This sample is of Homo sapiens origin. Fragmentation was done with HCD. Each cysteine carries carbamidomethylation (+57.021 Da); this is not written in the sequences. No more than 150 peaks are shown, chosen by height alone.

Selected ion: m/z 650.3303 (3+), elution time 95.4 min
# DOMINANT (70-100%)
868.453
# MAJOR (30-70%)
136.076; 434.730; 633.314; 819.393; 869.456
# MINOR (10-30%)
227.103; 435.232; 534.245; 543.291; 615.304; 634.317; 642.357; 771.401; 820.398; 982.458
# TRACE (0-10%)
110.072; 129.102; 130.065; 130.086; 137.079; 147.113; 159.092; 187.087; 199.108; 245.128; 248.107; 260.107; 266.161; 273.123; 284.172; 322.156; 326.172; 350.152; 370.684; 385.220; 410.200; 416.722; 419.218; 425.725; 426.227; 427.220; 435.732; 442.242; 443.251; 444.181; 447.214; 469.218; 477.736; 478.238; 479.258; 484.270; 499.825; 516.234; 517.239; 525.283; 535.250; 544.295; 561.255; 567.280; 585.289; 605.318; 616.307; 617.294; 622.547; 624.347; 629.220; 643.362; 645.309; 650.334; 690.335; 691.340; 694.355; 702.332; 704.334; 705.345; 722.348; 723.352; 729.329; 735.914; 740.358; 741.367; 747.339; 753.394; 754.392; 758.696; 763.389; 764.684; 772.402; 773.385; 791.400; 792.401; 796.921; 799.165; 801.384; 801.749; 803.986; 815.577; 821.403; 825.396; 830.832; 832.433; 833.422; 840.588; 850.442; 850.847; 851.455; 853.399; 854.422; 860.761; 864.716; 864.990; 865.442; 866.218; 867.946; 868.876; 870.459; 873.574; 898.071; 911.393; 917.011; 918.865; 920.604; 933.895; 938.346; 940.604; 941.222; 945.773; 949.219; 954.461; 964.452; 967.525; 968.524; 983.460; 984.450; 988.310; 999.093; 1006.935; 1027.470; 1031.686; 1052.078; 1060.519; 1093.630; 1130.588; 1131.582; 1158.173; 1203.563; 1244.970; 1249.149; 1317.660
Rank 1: (ac)-RTFSVWYVPEVTGTHK
Probability: 0.90
Could also be: nothing close
Elemental formula: C91H133N23O25
Calculated monoisotopic mass: 1947.9843 Da
Bond coverage: 10 of 15
Protein's organism: Homo sapiens
Neutral mass: 1947.969 Da
Stretches of unproven order: R1-W6
Peaks accounted for:
| m/z | ion |
|---|---|
| 147.113 | y1 |
| 284.172 | y2 |
| 385.220 | y3 |
| 442.242 | y4 |
| 543.291 | y5 |
| 642.357 | y6 |
| 771.401 | y7 |
| 868.453 | y8 |
| 434.730 | y8 2+ |
| 967.525 | y9 |
| 484.270 | y9 2+ |
| 1130.588 | y10 |
| 833.422 | b14 2+ |
| 129.102 | y1-H2O |
| 130.086 | y1-NH3 |
| 266.161 | y2-H2O |
| 525.283 | y5-H2O |
| 624.347 | y6-H2O |
| 753.394 | y7-H2O |
| 850.442 | y8-H2O |
| 425.725 | y8-H2O 2+ |
| 650.334 | p 3+ |
| 199.108 | int. PE-CO |
| 227.103 | int. PE |
| 322.156 | int. WY-CO |
| 326.172 | int. VPE |
| 350.152 | int. WY |
| 427.220 | int. PEVT |
| 585.289 | int. PEVTGT |
| 110.072 | immonium H |
| 136.076 | immonium Y |
| 159.092 | immonium W |
| 137.079 | immonium Y M+1 |
| 426.227 | y8-H2O 2+ M+1 |
| 435.232 | y8 2+ M+1 |
| 435.732 | y8 2+ M+2 |
| 544.295 | y5 M+1 |
| 643.362 | y6 M+1 |
| 754.392 | y7-H2O M+1 |
| 772.402 | y7 M+1 |
| 869.456 | y8 M+1 |
| 870.459 | y8 M+2 |
| 968.524 | y9 M+1 |
| 1131.582 | y10 M+1 |